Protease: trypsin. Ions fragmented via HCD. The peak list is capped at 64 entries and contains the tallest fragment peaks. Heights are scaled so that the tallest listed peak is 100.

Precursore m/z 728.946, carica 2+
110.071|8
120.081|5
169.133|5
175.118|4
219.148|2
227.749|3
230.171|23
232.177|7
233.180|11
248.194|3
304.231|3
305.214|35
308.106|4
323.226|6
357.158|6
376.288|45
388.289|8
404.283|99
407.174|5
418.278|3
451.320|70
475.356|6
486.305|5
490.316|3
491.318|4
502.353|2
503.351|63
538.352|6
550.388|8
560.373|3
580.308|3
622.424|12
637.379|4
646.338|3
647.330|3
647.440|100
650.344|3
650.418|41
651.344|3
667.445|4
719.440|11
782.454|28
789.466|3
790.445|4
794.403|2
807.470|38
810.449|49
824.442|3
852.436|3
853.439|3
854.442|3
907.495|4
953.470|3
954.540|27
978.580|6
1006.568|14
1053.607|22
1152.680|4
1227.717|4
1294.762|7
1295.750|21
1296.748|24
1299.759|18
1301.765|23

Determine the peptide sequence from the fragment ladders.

Since the precursor at m/z 728.946 has charge 2+, its neutral mass is 1455.877 Da.

y series, C-terminal end first, starting from the mass of water plus a proton (19.018):
y1 451.320: +432.302 = K(+304.21)
y2 550.388: +99.068 = V
y3 647.440: +97.052 = P
y4 807.470: +160.030 = C(+57.02)
y5 954.540: +147.070 = F
y6 1053.607: +99.067 = V
Step from the final y ion to the whole peptide (MH+): 403.28 = V with the terminal +304.21

b ladder as read from the N-terminus, with a proton (1.007) as the base:
b1 404.283: +403.276 = V with the terminal +304.21
b2 503.351: +99.068 = V
b3 650.418: +147.067 = F
b4 810.449: +160.031 = C(+57.02)
b5 907.495: +97.046 = P
b6 1006.568: +99.073 = V
Between the last b ion and the whole peptide (MH+ - H2O): 432.31 = K(+304.21)

(tmtpro)-VVFC(cam)PVK(tmtpro) is the matched peptide, and its calculated mass is 1455.877 Da.

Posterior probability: 99%
Fragment assignments: 647.440: y(3); 404.283: b(1); 451.320: y(1); 503.351: b(2); 810.449: b(4); 376.288: a(1); 650.418: b(3); 807.470: y(4); 305.214: cleaved tag; 782.454: a(4); 954.540: y(5); 1053.607: y(6); 1006.568: b(6); 622.424: a(3); 550.388: y(2); 978.580: a(6); 475.356: a(2); 357.158: int C(cam)PV; 407.174: int VFC(cam); 120.081: Imm-F; 308.106: int FC(cam); 790.445: y(4)-17; 907.495: b(5); 789.466: y(4)-18